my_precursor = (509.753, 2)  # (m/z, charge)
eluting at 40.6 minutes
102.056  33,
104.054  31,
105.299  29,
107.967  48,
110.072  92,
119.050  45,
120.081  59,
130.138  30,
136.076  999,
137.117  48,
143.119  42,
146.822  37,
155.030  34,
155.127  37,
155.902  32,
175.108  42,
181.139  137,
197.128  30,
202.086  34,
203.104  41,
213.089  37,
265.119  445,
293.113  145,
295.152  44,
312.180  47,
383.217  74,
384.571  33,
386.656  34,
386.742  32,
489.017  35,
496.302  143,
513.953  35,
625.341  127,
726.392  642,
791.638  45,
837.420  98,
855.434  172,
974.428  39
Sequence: YETELAMR[Label:13C(6)]
Est. probability: 99%
PTMs: a heavy SILAC label on R8
Monoisotopic mass: 1017.4897 Da
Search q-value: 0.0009
Protein match: Keratin, type I cytoskeletal 18 (KRT18, P05783)
Position in protein: 168-175
Measured neutral mass: 1017.491 Da
Order taken from the database: none
Ions assigned: 102.06 [imm(E)], 104.05 [imm(M)], 136.08 [imm(Y)], 181.14 [y1], 265.12 [a2], 293.11 [b2], 295.15 [y2-NH3], 312.18 [y2], 383.22 [y3], 496.30 [y4], 625.34 [y5], 726.39 [y6], 837.42 [y7-H2O], 855.43 [y7]

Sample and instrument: Source species: Homo sapiens. Recorded for this sample: strain: SNU-1; material: cells; health: stomach cancer; fraction: fraction 7. Protease: trypsin. Instrument used: Q Exactive. Fragmentation used: HCD.